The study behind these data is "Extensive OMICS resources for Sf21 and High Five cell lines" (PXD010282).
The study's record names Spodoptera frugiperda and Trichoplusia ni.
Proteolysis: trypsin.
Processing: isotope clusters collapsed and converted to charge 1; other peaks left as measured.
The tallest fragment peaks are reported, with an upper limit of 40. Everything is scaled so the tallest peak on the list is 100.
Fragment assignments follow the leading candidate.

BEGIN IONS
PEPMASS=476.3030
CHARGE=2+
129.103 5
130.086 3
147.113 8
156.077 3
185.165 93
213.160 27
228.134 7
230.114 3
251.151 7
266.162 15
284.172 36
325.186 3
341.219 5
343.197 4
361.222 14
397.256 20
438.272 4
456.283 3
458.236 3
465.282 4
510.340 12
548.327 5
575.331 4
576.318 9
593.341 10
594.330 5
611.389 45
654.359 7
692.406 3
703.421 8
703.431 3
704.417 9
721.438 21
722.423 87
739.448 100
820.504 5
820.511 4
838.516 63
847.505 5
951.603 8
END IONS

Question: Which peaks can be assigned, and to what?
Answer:
* 147.113 = y1 +K
* 284.172 = y2 +H
* 397.256 = y3 +L
* 510.340 = y4 +I
* 611.389 = y5 +T
* 739.448 = y6 +Q
* 838.516 = y7 +V
* 213.160 = b2 +IV
* 341.219 = b3 +Q
* 129.103 = y1-H2O
* 130.086 = y1-NH3
* 266.162 = y2-H2O
* 721.438 = y6-H2O
* 722.423 = y6-NH3
* 361.222 = y6-H2O++
* 820.504 = y7-H2O
* 185.165 = a2
* 951.603 = precursor
* 228.134 = internal VQ
* 230.114 = internal QT
* 251.151 = internal LH
* 325.186 = internal QTI-H2O
* 343.197 = internal QTI
* 456.283 = internal QTIL
* 465.282 = internal TILH

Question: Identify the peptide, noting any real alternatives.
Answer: IVQTILHK (prob. 99%)

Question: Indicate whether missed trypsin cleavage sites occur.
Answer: No.